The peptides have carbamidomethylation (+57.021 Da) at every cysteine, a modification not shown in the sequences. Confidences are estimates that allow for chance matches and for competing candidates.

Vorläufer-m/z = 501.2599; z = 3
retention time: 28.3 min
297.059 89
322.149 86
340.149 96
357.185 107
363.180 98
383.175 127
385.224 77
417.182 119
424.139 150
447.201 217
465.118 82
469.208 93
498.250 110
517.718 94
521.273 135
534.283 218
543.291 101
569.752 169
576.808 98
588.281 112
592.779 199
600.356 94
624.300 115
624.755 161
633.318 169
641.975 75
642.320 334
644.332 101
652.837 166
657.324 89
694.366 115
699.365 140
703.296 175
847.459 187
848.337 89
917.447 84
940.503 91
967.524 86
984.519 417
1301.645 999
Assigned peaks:
y3: 385.22
y9-H2O^2+: 534.28
y9^2+: 543.29
y11-H2O^2+: 642.32
y12-NH3^2+: 699.37
y7: 847.46
y8: 984.52
y11: 1301.65
Match: SIDTTHTFITTHK
Probability correct: 90%
Modifications: none
Elemental formula: C66H104N18O22
Mass error: +0.4 ppm
Backbone bonds with an ion: 5 of 12
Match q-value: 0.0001
Order not shown by the fragments: S1-I2, D3-T4, T7-T10, T11-K13

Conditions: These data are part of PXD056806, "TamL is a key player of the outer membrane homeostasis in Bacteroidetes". Source organism: Flavobacterium johnsoniae. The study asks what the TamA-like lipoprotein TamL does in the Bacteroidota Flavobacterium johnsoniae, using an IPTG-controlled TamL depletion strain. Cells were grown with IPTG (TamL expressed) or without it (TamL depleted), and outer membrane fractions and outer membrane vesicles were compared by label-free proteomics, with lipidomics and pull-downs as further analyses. Proteins were proteolysed with trypsin. Analysis was carried out on timsTOF Pro.